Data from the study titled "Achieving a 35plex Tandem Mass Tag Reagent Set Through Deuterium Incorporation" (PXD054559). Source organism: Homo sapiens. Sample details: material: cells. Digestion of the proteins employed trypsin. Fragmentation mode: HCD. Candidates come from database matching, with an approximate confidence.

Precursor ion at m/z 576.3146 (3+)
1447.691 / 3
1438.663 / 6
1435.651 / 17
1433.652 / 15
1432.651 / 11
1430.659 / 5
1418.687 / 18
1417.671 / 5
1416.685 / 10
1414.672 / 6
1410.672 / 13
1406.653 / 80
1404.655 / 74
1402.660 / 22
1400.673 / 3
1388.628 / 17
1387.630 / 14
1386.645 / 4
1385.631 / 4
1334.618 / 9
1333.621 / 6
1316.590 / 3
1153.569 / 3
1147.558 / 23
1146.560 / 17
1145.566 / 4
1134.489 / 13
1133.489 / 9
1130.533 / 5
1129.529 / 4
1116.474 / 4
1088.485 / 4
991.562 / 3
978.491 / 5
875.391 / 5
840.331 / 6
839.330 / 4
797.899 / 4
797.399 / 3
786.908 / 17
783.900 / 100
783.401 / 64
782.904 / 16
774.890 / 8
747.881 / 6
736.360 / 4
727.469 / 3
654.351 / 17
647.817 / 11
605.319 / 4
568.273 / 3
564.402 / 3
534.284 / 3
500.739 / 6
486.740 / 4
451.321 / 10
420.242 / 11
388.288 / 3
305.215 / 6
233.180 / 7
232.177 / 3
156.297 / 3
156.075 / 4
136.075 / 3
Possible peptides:
1) (+304.21)-DNAMLEYLK(+304.21), carrying a sodium ion in place of a proton (+21.982 Da) at an undetermined site	0.40
2) something unlisted	0.60
Ions assigned:
imm. Y	136.075
cleaved tag	305.215
b1	420.242
y1	451.321
b2	534.284
y2	564.402
b3	605.319
y8++	654.351
y3	727.469
b4	736.360